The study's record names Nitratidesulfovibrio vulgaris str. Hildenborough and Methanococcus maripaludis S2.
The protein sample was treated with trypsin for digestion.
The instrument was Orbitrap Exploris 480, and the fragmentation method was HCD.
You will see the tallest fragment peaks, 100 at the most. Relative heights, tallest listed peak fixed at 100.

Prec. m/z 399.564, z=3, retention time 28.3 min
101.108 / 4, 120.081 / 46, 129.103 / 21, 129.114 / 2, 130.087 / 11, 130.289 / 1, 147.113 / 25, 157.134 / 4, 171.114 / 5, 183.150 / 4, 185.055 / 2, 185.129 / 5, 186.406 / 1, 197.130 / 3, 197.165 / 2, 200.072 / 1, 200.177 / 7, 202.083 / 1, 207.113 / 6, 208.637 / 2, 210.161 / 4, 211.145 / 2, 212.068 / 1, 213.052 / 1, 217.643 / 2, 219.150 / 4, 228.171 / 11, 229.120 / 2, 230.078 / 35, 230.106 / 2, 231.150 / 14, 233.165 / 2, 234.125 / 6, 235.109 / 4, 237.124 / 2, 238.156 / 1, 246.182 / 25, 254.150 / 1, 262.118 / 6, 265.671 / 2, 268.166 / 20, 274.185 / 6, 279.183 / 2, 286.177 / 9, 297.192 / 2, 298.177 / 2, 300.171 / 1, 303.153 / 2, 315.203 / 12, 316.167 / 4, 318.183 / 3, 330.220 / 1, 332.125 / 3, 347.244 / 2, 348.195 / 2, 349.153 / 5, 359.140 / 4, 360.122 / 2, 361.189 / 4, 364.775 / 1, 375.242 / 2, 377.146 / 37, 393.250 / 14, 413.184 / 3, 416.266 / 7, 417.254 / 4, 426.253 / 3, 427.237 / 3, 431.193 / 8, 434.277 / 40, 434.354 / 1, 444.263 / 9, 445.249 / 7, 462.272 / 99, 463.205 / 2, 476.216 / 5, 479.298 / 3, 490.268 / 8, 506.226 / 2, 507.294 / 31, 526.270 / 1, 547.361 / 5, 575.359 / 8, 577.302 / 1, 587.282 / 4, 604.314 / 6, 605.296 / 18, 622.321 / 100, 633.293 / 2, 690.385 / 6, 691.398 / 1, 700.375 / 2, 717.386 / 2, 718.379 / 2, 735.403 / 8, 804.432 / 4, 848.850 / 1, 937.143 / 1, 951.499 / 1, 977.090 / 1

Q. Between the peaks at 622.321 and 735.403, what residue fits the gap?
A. Observed difference: 113.082. Matching residue: leucine or isoleucine (L/I). Residue mass: 113.084.

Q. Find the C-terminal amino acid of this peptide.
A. K (lysine).

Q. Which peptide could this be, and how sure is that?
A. KVSFIDNFVK
Conf.: 99%

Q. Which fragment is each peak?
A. 147.113 (y1), 246.182 (y2), 393.250 (y3), 197.130 (y3++), 507.294 (y4), 254.150 (y4++), 622.321 (y5), 735.403 (y6), 228.171 (b2), 315.203 (b3), 462.272 (b4), 575.359 (b5), 690.385 (b6), 804.432 (b7), 951.499 (b8), 129.103 (y1-H2O), 130.087 (y1-NH3), 375.242 (y3-H2O), 490.268 (y4-NH3), 604.314 (y5-H2O), 605.296 (y5-NH3), 303.153 (y5-NH3++), 718.379 (y6-NH3), 210.161 (b2-H2O), 211.145 (b2-NH3), 297.192 (b3-H2O), 298.177 (b3-NH3), 444.263 (b4-H2O), 445.249 (b4-NH3), 101.108 (a1), 200.177 (a2), 434.277 (a4), 547.361 (a5), 202.083 (internal DN-CO), 207.113 (internal SF-CO), 229.120 (internal ID), 230.078 (internal DN), 234.125 (internal NF-CO), 235.109 (internal SF), 262.118 (internal NF), 348.195 (internal SFI), 361.189 (internal NFV), 377.146 (internal DNF), 476.216 (internal DNFV), 120.081 (imm. F)